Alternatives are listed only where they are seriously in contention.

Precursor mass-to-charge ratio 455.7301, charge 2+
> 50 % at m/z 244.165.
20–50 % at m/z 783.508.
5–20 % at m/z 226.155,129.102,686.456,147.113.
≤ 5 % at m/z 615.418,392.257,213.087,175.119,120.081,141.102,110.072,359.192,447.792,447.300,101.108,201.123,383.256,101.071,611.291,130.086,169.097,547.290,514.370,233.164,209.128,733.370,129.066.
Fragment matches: {"y1": 147.11, "y5": 611.29, "y1-H2O": 129.10, "y1-NH3": 130.09, "y5-CH4SO": 547.29, "y6-CH4SO": 733.37, "immonium K": 101.11}
Best candidate: IWM(+15.99)AM(+15.99)VK - highly likely, 90%
Formula: C41H67N9O10S2; Precursor error: +0.5 ppm; Share of listed intensity explained: 11%; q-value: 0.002; Source protein: Carnitine O-palmitoyltransferase 1, liver isoform (Cpt1a, P97742); Protein's organism: Mus musculus; Measured neutral mass: 909.446 Da; Residues the ladder does not order: I1-W2, M3-V6
Probably co-isolated: KPATLLLR [z=2] - y1 175.12, b2 226.16, y4 514.37, y5 615.42, y6 686.46, y7 783.51

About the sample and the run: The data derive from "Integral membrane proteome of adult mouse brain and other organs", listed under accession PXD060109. In terms of species, the sample is from Mus musculus. Recorded for this sample: genotype: wild type; material: spleen; extract: integral membrane fraction (carbonate-extracted); time: adult. Protease for the digest: trypsin.